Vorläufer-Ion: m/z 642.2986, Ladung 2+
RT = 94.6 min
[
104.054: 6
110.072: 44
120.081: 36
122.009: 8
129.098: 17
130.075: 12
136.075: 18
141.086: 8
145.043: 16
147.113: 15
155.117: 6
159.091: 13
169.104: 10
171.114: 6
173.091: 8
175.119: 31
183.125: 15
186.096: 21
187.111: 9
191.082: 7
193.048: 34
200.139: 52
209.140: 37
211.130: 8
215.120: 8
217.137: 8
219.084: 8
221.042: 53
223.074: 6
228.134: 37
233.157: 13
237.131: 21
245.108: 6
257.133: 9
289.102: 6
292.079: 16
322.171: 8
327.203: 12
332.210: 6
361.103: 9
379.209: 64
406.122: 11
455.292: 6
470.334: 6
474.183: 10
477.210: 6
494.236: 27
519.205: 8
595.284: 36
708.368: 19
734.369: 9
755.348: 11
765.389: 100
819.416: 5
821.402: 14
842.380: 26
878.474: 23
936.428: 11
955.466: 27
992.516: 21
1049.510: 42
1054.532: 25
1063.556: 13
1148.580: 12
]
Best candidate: C[Methylthio]AANLGLTN[Deamidated]GFR (99%)
Modified residues: methylthio (MMTS) blocking on C1 and deamidation on N9
Theoretical neutral mass: 1282.5798 Da
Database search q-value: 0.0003
Interpreted peaks:
  175.119 y1
  379.209 y3
  494.236 y4
  595.284 y5
  708.368 y6
  765.389 y7
  878.474 y8
  992.516 y9
  1063.556 y10
  221.042 b2
  292.079 b3
  406.122 b4
  519.205 b5
  477.210 y4-17
  122.009 a1
  193.048 a2
  171.114 int. LG
  200.139 int. NL-28
  228.134 int. NL
  120.081 F immonium

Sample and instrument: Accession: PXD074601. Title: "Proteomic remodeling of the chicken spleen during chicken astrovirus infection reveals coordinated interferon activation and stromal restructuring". Sample: Gallus gallus. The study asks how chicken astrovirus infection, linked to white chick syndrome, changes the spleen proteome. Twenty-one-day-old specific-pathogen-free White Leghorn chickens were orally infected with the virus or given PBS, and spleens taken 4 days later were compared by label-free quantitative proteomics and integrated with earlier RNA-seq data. The digesting enzyme was trypsin. Acquisition was done on Q Exactive.